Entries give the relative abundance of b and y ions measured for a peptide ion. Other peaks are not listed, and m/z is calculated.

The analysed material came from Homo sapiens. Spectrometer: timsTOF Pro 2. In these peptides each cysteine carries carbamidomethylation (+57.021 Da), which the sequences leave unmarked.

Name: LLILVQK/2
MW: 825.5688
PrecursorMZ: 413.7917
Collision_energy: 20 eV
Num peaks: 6
227.175 43 b2
275.171 62 y2
374.240 29 y3
487.324 60 y4
600.408 100 y5
713.492 83 y6

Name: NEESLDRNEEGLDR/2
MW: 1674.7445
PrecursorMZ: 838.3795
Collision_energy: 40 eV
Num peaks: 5
373.135 79 b3
460.167 67 b4
460.251 79 y4
718.337 42 y6
844.380 100 b7

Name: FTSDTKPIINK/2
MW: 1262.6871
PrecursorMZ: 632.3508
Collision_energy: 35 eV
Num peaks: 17
249.123 18 b2
261.156 31 y2
374.240 19 y3
451.182 45 b4
487.324 17 y4
552.230 23 b5
584.377 100 y5
680.325 18 b6
712.472 23 y6
777.378 22 b7
813.519 35 y7
890.462 28 b8
928.546 31 y8
1003.546 29 b9
1015.578 67 y9
1116.626 35 y10
1117.589 19 b10

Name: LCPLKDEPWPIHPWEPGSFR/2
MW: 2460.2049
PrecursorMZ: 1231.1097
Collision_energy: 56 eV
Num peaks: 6
484.259 100 b4
563.294 82 y5
612.354 64 b5
856.423 44 b7
975.468 54 y8
1112.527 25 y9

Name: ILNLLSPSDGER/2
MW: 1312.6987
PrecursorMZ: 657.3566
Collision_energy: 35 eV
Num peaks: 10
341.218 40 b3
361.183 27 y3
454.302 38 b4
567.386 36 b5
660.295 63 y6
747.327 100 y7
860.411 41 y8
973.495 36 y9
1087.538 62 y10
1200.622 41 y11